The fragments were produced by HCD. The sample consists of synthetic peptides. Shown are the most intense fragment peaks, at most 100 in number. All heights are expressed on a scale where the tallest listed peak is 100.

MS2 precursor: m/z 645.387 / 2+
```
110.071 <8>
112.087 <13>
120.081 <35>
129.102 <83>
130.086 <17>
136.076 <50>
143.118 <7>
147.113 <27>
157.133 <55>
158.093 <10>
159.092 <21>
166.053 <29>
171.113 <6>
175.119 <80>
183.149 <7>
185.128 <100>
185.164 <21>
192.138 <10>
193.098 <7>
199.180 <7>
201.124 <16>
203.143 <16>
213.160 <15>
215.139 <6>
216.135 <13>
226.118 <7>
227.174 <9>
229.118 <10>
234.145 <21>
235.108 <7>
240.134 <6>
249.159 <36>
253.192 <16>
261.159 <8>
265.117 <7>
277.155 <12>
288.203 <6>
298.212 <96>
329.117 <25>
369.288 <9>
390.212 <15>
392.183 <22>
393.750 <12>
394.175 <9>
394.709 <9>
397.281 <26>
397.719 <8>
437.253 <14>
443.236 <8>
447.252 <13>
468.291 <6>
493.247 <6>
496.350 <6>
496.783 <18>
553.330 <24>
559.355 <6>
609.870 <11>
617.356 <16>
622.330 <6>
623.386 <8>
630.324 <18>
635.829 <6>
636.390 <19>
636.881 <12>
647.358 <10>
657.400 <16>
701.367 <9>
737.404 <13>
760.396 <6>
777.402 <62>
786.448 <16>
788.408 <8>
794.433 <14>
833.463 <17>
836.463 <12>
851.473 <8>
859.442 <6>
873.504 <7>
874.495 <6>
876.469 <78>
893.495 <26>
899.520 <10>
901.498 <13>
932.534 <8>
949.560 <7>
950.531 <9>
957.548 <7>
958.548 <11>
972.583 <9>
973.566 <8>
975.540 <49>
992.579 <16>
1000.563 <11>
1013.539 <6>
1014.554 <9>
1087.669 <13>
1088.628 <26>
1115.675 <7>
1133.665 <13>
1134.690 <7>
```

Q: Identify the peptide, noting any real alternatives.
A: ALLVVFTRSQR (firm, 99%)

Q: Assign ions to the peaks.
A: {"immonium R-NH3": 112.087, "immonium F": 120.081, "a2": 157.133, "y1-NH3": 158.093, "y1": 175.119, "b2": 185.128, "int LV-CO": 185.164, "int LL-CO": 199.180, "int LV": 213.160, "int LL": 227.174, "b3": 298.212, "a4": 369.288, "y3": 390.212, "b4": 397.281, "y6²⁺": 397.719, "y7²⁺": 447.252, "b5": 496.350, "y8²⁺": 496.783, "y9²⁺": 553.330, "y10²⁺": 609.870, "precursor-H2O²⁺": 636.390, "precursor-NH3²⁺": 636.881, "y5": 647.358, "y6-NH3": 777.402, "y6": 794.433, "y7-NH3": 876.469, "y7": 893.495, "y8-NH3": 975.540, "y9-NH3": 1088.628}

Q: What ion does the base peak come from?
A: m/z 185.128 is due to b2, that is, the first 2 residues (AL), charge 1+.

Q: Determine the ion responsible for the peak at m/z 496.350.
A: The ion observed at m/z 496.350 is b5. It represents the first 5 residues (ALLVV), charge 1+.

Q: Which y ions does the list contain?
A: y1, y3, y5, y6, y7, y8, y9 and y10.